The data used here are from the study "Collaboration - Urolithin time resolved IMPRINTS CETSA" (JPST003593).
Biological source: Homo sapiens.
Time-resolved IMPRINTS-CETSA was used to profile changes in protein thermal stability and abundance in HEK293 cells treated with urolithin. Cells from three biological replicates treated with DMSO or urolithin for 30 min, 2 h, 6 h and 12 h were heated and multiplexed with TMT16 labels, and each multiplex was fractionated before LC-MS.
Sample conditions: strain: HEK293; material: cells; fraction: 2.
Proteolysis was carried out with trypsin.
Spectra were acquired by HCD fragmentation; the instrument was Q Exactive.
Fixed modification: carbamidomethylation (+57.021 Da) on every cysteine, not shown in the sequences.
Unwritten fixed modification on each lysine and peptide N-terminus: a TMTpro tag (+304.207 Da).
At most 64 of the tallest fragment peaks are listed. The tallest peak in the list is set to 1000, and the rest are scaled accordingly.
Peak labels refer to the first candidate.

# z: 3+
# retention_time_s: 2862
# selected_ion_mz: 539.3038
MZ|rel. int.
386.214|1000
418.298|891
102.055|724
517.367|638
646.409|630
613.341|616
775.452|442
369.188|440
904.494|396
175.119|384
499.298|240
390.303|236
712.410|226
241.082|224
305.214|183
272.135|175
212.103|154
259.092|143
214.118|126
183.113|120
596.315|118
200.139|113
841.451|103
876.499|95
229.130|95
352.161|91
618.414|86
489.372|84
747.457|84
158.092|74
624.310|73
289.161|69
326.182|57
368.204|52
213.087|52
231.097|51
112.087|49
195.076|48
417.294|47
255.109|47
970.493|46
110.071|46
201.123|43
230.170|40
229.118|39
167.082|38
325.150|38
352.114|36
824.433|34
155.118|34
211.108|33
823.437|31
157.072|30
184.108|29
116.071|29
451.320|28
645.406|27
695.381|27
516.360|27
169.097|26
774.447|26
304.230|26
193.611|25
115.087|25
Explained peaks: 175.119: y1 +R | 289.161: y2 +N | 386.214: y3 +P | 193.611: y3++ | 499.298: y4 +I | 613.341: y5 +N | 712.410: y6 +V | 841.451: y7 +E | 970.493: y8 +E | 418.298: b1 +L | 517.367: b2 +V | 646.409: b3 +E | 775.452: b4 +E | 904.494: b5 +E | 158.092: y1-NH3 | 272.135: y2-NH3 | 368.204: y3-H2O | 369.188: y3-NH3 | 596.315: y5-NH3 | 695.381: y6-NH3 | 823.437: y7-H2O | 824.433: y7-NH3 | 390.303: a1 | 489.372: a2 | 618.414: a3 | 747.457: a4 | 876.499: a5 | 184.108: internal-PN-CO | 201.123: internal-VE-CO | 211.108: internal-VE-H2O | 212.103: internal-PN | 214.118: internal-VN | 229.118: internal-VE | 231.097: internal-EE-CO | 241.082: internal-EE-H2O | 259.092: internal-EE | 102.055: immonium E | 112.087: immonium R-NH3 | 305.214: tag ion
Putative peptide: LVEEEVNIPNR
Estimated probability: 99%
Could also be: none in contention
Cleavages seen: 10 of 10; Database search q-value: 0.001; Source protein: Methionine adenosyltransferase 2 subunit beta (MAT2B, Q9NZL9); Protein positions: 19-29; Order not shown by the fragments: none